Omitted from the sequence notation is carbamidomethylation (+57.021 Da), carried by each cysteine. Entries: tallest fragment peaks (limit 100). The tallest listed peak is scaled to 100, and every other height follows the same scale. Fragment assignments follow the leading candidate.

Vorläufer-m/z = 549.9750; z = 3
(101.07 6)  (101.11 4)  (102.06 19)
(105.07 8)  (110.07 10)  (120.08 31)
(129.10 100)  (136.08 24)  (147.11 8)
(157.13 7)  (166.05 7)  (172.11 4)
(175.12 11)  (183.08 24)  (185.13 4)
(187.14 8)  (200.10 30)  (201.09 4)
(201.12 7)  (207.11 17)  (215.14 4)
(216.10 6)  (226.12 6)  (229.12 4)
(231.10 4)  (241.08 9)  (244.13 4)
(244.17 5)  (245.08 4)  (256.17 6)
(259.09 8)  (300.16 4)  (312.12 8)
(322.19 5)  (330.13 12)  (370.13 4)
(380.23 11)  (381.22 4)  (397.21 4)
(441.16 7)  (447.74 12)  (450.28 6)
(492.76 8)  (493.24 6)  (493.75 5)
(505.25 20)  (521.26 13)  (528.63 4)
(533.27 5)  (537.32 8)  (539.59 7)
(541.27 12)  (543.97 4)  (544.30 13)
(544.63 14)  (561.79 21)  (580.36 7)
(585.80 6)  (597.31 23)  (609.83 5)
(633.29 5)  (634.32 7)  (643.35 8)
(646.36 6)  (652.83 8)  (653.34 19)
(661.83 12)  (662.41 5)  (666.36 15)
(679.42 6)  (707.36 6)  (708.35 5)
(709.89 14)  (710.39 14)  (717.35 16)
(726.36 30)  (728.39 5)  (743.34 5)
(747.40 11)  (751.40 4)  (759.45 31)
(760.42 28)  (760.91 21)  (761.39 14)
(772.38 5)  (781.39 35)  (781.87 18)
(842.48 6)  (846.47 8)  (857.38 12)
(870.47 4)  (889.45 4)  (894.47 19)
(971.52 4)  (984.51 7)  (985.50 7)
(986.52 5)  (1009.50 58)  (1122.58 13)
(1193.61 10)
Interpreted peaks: y1 (175.12), y5 (666.36), y6 (781.39), y7 (894.47), y7++ (447.74), y8 (1009.50), y8++ (505.25), y9 (1122.58), y9++ (561.79), b13-H2O++ (728.39), a1 (101.07), parent-H2O+++ (543.97), parent-NH3+++ (544.30), imm K (101.11), imm E (102.06), imm F (120.08), parent-NH3+++ iso1 (544.63)
Call: QGVKLLDLDKEFSR - 95%
Modifications: none
Chemical formula: C73H122N20O23
Calculated mass: 1646.8992 Da
Precursor mass error: +2.4 ppm
Backbone bonds with an ion: 6 of 13
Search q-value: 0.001
Order not fixed by the main ion series: Q1-L5, K10-S13

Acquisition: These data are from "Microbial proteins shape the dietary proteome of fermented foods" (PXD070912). Digestion enzyme: trypsin. Precursors were fragmented using HCD; instrument: Orbitrap Exploris 480.